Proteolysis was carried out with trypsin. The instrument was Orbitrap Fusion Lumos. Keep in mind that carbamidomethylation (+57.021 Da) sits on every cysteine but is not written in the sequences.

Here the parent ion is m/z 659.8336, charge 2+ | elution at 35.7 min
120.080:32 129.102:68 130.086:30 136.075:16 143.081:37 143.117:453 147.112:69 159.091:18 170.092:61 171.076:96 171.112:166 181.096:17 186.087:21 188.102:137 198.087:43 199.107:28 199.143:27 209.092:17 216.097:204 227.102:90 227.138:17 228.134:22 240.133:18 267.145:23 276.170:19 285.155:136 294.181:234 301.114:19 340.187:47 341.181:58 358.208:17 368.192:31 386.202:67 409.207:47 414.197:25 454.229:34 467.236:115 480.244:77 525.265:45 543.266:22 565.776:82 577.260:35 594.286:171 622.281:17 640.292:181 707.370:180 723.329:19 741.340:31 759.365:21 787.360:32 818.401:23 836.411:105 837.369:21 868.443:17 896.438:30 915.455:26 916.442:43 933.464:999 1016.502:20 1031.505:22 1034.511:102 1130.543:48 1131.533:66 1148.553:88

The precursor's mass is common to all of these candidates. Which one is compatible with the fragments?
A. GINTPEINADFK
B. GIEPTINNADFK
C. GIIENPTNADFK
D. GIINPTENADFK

A (GINTPEINADFK). Number of matched b and y ions: 14 for A, 7 for B, 7 for C and 8 for D.

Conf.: confident, 99%
Peaks accounted for:
m/z 933.464: y8
m/z 143.117: a2
m/z 294.181: y2
m/z 216.097: int NT
m/z 640.292: int PEINAD
m/z 707.370: y6
m/z 594.286: y5
m/z 171.112: b2
m/z 188.102: int NT-28
m/z 285.155: b3
m/z 467.236: y8^2
m/z 836.411: y7
m/z 1034.511: y9
m/z 227.102: int PE
m/z 1148.553: y10
m/z 565.776: y10-18^2
m/z 480.244: y4
m/z 147.112: y1
m/z 129.102: y1-18
m/z 386.202: b4
m/z 1131.533: y10-17
m/z 1130.543: y10-18
m/z 340.187: int PEI
m/z 409.207: y3
m/z 525.265: int PEINA
m/z 916.442: y8-17
m/z 198.087: int NT-18
m/z 577.260: y5-17
m/z 454.229: int PEIN
m/z 120.080: imm F
m/z 368.192: b4-18
m/z 130.086: y1-17
m/z 199.107: int TP
m/z 915.455: y8-18
m/z 414.197: int INAD
m/z 267.145: b3-18
m/z 818.401: y7-18
m/z 228.134: int IN
m/z 186.087: int NA
m/z 1016.502: y9-18
m/z 301.114: int NAD
m/z 276.170: y2-18
m/z 181.096: int TP-18
m/z 209.092: int PE-18
m/z 358.208: a4